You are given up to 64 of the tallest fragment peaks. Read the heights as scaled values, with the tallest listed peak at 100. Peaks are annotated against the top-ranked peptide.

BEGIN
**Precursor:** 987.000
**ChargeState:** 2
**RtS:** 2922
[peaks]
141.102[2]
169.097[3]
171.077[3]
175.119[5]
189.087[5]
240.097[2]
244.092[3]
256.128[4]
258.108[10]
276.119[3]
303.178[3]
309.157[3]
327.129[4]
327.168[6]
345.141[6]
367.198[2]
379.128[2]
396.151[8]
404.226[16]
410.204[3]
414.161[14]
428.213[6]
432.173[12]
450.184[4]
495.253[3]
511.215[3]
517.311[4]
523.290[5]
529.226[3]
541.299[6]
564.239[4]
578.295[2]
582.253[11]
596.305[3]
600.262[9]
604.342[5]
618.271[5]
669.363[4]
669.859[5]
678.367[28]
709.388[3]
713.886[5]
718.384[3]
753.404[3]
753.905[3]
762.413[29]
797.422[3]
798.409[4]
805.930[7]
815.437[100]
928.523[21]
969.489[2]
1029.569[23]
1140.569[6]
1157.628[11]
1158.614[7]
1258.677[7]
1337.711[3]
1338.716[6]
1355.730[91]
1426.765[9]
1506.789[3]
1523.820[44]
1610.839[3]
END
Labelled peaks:
- y1 +R, 175.119
- y2 +Q, 303.178
- y3 +T, 404.226
- y4 +I, 517.311
- y5 +S, 604.342
- y6 +N, 718.384
- y7 +P, 815.437
- y8 +L, 928.523
- y9 +T, 1029.569
- y10 +Q, 1157.628
- y11 +T, 1258.677
- y12 +P, 1355.730
- y12²⁺, 678.367
- y13 +A, 1426.765
- y13²⁺, 713.886
- y14 +P, 1523.820
- y14²⁺, 762.413
- y15 +S, 1610.839
- y15²⁺, 805.930
- b2 +ST, 189.087
- b3 +S, 276.119
- b5 +SS, 450.184
- b7 +PA, 618.271
- y7-H2O, 797.422
- y7-NH3, 798.409
- y12-H2O, 1337.711
- y12-H2O²⁺, 669.363
- y12-NH3²⁺, 669.859
- y14-NH3, 1506.789
- y14-H2O²⁺, 753.404
- y14-NH3²⁺, 753.905
- b2-H2O, 171.077
- b3-H2O, 258.108
- b4-H2O, 345.141
- b5-H2O, 432.173
- b6-H2O, 529.226
- b7-H2O, 600.262
- int(PA-CO), 141.102
- int(PA), 169.097
- int(SPA), 256.128
- int(PTQ-H2O), 309.157
- int(PTQ), 327.168
- int(PAPT), 367.198
- int(PTQT), 428.213
- int(PAPTQ), 495.253
- int(PTQTL), 541.299
- int(PAPTQT), 596.305
Ranked matches: {"STSSSPAPTQTLPNSITQR": "99%"}
Modifications: none
Explained intensity: 86%
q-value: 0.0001
Protein match: Treacle protein (Tcof1, O08784)
Taxon: Mus musculus
Precursor neutral mass: 1971.985 Da
Stretches of unproven order: S1-T2

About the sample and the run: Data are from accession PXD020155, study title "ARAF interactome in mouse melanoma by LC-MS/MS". Source organism: Mus musculus. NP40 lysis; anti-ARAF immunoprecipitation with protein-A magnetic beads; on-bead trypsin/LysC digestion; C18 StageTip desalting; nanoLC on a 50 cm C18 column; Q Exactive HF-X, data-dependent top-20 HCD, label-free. Protease for the digest: trypsin. Run on Q Exactive HF-X, fragmented with HCD.